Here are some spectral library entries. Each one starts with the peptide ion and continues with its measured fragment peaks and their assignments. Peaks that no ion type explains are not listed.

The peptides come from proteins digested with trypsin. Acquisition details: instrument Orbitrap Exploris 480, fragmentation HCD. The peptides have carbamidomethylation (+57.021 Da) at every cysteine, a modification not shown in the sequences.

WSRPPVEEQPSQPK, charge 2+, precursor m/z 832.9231
244.165: 100 "y2"
1421.682: 73 "b12"
1109.537: 60 "b9"
1393.686: 45 "a12"
981.477: 25 "b8"
430.220: 24 "b3"
1235.624: 23 "y11"
556.309: 22 "y5"
129.102: 20 "y1-H2O"
824.414: 18 "precursor-NH3++"
226.155: 17 "y2-H2O"
1293.624: 17 "b11"
147.113: 16 "y1"
1081.542: 16 "a9"
355.197: 13 "y3-NH3"
852.434: 13 "b7"
555.271: 11 "b9++"
823.916: 10 "precursor-H2O++"
313.151: 9 "int(QPS)"
295.139: 9 "int(QPS-H2O)"
1265.624: 9 "a11"
1275.611: 8 "b11-H2O"
159.092: 7 "imm W"
354.214: 7 "y3-H2O"
667.344: 7 "y6-NH3"
618.316: 6 "y11++"
723.394: 6 "b6"
130.086: 5 "y1-NH3"
953.479: 4 "a8"
680.324: 4 "int(PPVEEQ)"
1404.653: 4 "b12-NH3"
185.092: 4 "int(PS)"
813.414: 4 "y7"
Conf.: 0.99